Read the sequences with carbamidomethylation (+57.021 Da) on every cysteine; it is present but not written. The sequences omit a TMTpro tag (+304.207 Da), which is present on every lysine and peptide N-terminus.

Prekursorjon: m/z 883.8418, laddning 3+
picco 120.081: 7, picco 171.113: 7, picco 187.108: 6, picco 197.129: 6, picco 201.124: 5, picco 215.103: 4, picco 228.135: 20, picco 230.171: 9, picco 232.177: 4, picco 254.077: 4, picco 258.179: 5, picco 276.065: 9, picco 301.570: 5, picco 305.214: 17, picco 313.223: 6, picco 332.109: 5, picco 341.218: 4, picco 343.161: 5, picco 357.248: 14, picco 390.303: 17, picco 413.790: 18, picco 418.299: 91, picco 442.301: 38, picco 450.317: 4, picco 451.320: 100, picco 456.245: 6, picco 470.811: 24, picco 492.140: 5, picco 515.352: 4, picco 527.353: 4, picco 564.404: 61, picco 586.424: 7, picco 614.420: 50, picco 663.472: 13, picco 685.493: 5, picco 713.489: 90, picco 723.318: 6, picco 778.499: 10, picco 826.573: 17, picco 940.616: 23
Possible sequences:
1. LPVVIGGLLDVDCSEDVIK | 99%
Calculated monoisotopic mass: 2648.4956 Da; Bond coverage: 10 of 18; Precursor neutral mass: 2648.504 Da
Identified fragments: y1 = 451.320 | b1 = 418.299 | b4 = 713.489 | y2 = 564.404 | b3 = 614.420 | b7 = 940.616 | internal IGG = 228.135 | b5 = 826.573 | whole tag = 305.214 | a1 = 390.303 | y3 = 663.472 | y4 = 778.499 | internal DC = 276.065 | internal IG = 171.113 | a3 = 586.424 | internal DV-CO = 187.108 | internal PV = 197.129 | internal SED = 332.109 | a4 = 685.493 | internal DCSE = 492.140 | internal IGGL = 341.218 | internal DV = 215.103 | b2 = 515.352

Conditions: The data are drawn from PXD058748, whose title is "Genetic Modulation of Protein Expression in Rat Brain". Sample origin: Rattus norvegicus. Sample conditions: material: whole brain. Proteolysis: trypsin. Fragmentation was carried out by HCD, with Orbitrap Fusion as the instrument.